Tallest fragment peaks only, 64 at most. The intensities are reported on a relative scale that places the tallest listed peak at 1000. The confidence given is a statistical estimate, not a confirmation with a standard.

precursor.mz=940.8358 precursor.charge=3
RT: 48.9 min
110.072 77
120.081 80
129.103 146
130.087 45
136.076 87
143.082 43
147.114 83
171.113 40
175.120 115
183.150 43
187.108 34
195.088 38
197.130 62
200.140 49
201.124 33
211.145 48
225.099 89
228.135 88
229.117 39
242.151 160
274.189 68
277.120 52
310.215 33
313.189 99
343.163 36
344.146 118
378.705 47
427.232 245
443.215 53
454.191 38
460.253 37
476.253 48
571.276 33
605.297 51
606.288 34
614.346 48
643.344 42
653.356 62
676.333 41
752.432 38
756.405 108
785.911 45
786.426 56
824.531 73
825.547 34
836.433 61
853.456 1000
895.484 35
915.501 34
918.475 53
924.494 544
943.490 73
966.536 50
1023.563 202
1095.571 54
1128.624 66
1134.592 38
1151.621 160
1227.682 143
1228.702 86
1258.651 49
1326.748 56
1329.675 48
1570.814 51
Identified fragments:
175.120 y1 +R
274.189 y2 +V
460.253 y4 +GE
756.405 y7 +PQA
378.705 y7++
853.456 y8 +P
427.232 y8++
924.494 y9 +A
1023.563 y10 +V
1151.621 y11 +Q
143.082 b2 +AA
242.151 b3 +V
313.189 b4 +A
476.253 b5 +Y
605.297 b6 +E
676.333 b7 +A
918.475 b9 +NK
1227.682 b12 +PLV
614.346 b12++
1326.748 b13 +V
1570.814 b15 +ED
785.911 b15++
836.433 y8-NH3
1134.592 y11-NH3
171.113 int AV
183.150 int PL-CO
200.140 int VQ-CO
211.145 int PL
228.135 int VQ
310.215 int PLV
343.163 int DVQ
344.146 int VED
443.215 int VVED
653.356 int PLVVED
136.076 imm(Y)
Candidates, best first:
#1 AAVAYEANKPLVVEDVQVAPPQAGEVR (prob. 0.99)
Mods: none
Molecular formula: C125H202N34O40
Calculated monoisotopic mass: 2819.4818 Da
Error: +1.4 ppm
Matched intensity: 72%
Backbone bonds with an ion: 18 of 26
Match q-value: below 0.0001
Order not fixed by the main ion series: N8-K9, P10-V12, E14-D15, P21-A23, G24-E25

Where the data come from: Cleaved with trypsin. Fragmentation by HCD.